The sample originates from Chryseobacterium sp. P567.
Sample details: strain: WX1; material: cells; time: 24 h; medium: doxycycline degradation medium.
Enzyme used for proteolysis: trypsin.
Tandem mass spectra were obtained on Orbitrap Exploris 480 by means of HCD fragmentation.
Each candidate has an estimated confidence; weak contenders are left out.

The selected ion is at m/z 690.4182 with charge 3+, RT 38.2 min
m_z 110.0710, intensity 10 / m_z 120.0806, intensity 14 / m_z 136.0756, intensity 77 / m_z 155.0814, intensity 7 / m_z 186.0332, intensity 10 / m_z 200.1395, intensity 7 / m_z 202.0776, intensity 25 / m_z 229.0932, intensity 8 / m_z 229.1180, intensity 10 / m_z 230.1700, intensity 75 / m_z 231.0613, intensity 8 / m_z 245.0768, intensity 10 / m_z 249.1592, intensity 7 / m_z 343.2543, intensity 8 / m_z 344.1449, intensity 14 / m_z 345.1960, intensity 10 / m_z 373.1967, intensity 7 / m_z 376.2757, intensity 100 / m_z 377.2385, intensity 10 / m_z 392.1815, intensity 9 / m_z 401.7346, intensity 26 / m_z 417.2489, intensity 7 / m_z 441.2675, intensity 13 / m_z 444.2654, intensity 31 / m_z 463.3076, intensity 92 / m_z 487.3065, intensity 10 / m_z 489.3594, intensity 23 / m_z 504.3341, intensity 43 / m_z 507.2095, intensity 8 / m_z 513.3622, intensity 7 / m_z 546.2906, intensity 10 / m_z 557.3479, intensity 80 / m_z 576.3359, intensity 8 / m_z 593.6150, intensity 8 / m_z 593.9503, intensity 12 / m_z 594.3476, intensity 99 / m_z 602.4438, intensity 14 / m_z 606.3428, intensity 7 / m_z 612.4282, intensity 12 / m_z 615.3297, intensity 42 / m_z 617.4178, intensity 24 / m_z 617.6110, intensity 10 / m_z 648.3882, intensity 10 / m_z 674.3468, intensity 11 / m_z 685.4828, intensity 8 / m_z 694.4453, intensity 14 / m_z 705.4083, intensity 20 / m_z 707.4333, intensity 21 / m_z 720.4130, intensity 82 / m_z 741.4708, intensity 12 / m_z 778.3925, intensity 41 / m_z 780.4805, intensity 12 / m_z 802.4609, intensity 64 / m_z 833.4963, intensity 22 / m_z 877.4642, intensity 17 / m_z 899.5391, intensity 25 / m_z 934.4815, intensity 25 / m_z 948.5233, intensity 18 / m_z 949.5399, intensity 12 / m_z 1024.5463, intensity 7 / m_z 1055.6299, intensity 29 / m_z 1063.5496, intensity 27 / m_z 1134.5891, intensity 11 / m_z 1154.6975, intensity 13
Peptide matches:
#1 [+229.1629]-IGLVETGVGVIPGGGGTK[+229.1629] (prob. 99%)
Modified residues: a TMT 6/10/11-plex tag on the N-terminus and a TMT 6/10/11-plex tag on K18
Intensity explained: 33%
Cleavages seen: 11 of 17
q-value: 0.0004
Residues whose order the peaks leave open: G2-L3, T6-G7, V8-G9, G14-T17
Peak labels:
m_z 110.0710, intensity 10, id unknown / m_z 120.0806, intensity 14, id unknown / m_z 136.0756, intensity 77, id unknown / m_z 155.0814, intensity 7, id unknown / m_z 186.0332, intensity 10, id unknown / m_z 200.1395, intensity 7, id unknown / m_z 202.0776, intensity 25, id unknown / m_z 229.0932, intensity 8, id internal-GGGG / m_z 229.1180, intensity 10, id unknown / m_z 230.1700, intensity 75, id intact tag / m_z 231.0613, intensity 8, id unknown / m_z 245.0768, intensity 10, id unknown / m_z 249.1592, intensity 7, id unknown / m_z 343.2543, intensity 8, id b1 / m_z 344.1449, intensity 14, id unknown / m_z 345.1960, intensity 10, id unknown / m_z 373.1967, intensity 7, id unknown / m_z 376.2757, intensity 100, id y1 / m_z 377.2385, intensity 10, id unknown / m_z 392.1815, intensity 9, id unknown / m_z 401.7346, intensity 26, id y7^2+ / m_z 417.2489, intensity 7, id unknown / m_z 441.2675, intensity 13, id unknown / m_z 444.2654, intensity 31, id unknown / m_z 463.3076, intensity 92, id unknown / m_z 487.3065, intensity 10, id unknown / m_z 489.3594, intensity 23, id unknown / m_z 504.3341, intensity 43, id unknown / m_z 507.2095, intensity 8, id unknown / m_z 513.3622, intensity 7, id b3 / m_z 546.2906, intensity 10, id unknown / m_z 557.3479, intensity 80, id unknown / m_z 576.3359, intensity 8, id y17^3+ / m_z 593.6150, intensity 8, id unknown / m_z 593.9503, intensity 12, id unknown / m_z 594.3476, intensity 99, id unknown / m_z 602.4438, intensity 14, id unknown / m_z 606.3428, intensity 7, id unknown / m_z 612.4282, intensity 12, id b4 / m_z 615.3297, intensity 42, id unknown / m_z 617.4178, intensity 24, id unknown / m_z 617.6110, intensity 10, id unknown / m_z 648.3882, intensity 10, id y5 / m_z 674.3468, intensity 11, id unknown / m_z 685.4828, intensity 8, id unknown / m_z 694.4453, intensity 14, id unknown / m_z 705.4083, intensity 20, id y6 / m_z 707.4333, intensity 21, id unknown / m_z 720.4130, intensity 82, id y14-18^2+ / m_z 741.4708, intensity 12, id b5 / m_z 778.3925, intensity 41, id unknown / m_z 780.4805, intensity 12, id unknown / m_z 802.4609, intensity 64, id y7 / m_z 833.4963, intensity 22, id unknown / m_z 877.4642, intensity 17, id unknown / m_z 899.5391, intensity 25, id b7 / m_z 934.4815, intensity 25, id unknown / m_z 948.5233, intensity 18, id unknown / m_z 949.5399, intensity 12, id unknown / m_z 1024.5463, intensity 7, id unknown / m_z 1055.6299, intensity 29, id b9 / m_z 1063.5496, intensity 27, id unknown / m_z 1134.5891, intensity 11, id unknown / m_z 1154.6975, intensity 13, id b10